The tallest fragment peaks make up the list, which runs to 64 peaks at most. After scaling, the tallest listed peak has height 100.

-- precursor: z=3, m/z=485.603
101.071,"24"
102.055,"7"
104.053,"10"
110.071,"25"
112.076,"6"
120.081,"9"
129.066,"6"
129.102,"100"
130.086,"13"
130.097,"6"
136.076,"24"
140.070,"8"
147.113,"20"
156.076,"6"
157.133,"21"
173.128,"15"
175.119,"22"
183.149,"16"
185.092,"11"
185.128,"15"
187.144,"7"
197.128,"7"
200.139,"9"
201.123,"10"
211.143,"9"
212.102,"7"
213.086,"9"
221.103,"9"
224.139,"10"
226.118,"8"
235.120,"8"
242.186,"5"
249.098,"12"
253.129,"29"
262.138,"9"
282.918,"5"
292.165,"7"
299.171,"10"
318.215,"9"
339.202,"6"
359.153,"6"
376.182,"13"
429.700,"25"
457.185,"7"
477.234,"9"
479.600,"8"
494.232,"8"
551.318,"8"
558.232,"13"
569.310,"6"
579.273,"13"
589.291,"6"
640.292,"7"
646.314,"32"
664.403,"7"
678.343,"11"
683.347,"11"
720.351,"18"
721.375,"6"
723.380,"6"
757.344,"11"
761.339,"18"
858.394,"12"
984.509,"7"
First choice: QTLKPLQGNVNDK - 99%
Cleavages seen: 6 of 12; Protein's organism: Drosophila melanogaster; Measured neutral mass: 1453.787 Da; Order not shown by the fragments: Q1-K4, P5-Q7, N9-V10
Marked peaks: a1 at 101.071; y1-18 at 129.102; y1-17 at 130.086; y1 at 147.113; b2-18 at 212.102; b2-17 at 213.086; y2 at 262.138; LQG internal at 299.171; PLQ internal at 339.202; y3-17 at 359.153; y3 at 376.182; precursor-18^3 at 479.600; b5-17 at 551.318; y5 at 589.291; y6 at 646.314; b6-17 at 664.403; y7-17 at 757.344; y9 at 984.509

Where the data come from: The sample under study is from Drosophila melanogaster. Digestion was done with trypsin. Acquisition: HCD on Q Exactive.